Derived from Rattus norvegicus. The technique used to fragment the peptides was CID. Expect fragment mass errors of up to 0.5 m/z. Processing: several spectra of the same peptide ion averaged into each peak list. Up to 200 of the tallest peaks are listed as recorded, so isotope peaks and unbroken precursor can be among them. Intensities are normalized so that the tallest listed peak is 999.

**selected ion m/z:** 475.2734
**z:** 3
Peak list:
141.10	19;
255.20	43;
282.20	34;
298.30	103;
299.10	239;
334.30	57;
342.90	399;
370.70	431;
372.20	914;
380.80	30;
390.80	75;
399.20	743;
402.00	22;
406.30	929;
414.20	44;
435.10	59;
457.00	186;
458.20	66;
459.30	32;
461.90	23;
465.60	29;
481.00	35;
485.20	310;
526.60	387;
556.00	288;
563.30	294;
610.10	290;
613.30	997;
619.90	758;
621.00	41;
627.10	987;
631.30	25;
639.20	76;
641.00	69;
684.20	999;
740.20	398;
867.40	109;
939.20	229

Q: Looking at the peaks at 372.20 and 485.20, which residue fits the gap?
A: Subtraction gives 113.00, which matches the residue mass of leucine or isoleucine (L/I) (113.08).

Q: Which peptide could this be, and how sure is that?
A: NAIAWALAQIPQK (99%)

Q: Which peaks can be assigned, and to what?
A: 299.10 [b3] | 342.90 [y6^2] | 370.70 [b7^2] | 372.20 [y3] | 399.20 [y7^2] | 406.30 [b8^2] | 435.10 [y8^2] | 485.20 [y4] | 526.60 [b10^2] | 556.00 [b5] | 563.30 [y10^2] | 610.10 [b6-NH3] | 613.30 [y5] | 619.90 [y11^2] | 627.10 [b6] | 639.20 [b12^2] | 684.20 [y6] | 740.20 [b7] | 939.20 [b9]

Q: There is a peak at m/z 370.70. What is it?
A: The ion b7^2 gives the peak at m/z 370.70; it corresponds to the first 7 residues (NAIAWAL), charge 2+.

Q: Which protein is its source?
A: UDP-glucuronosyltransferase 2B17 (Ugt2b17, P08542), residues 323 to 335; it is shared, with other genes numbering 2.

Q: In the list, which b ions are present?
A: b3, b5, b6, b7, b8, b9, b10 and b12.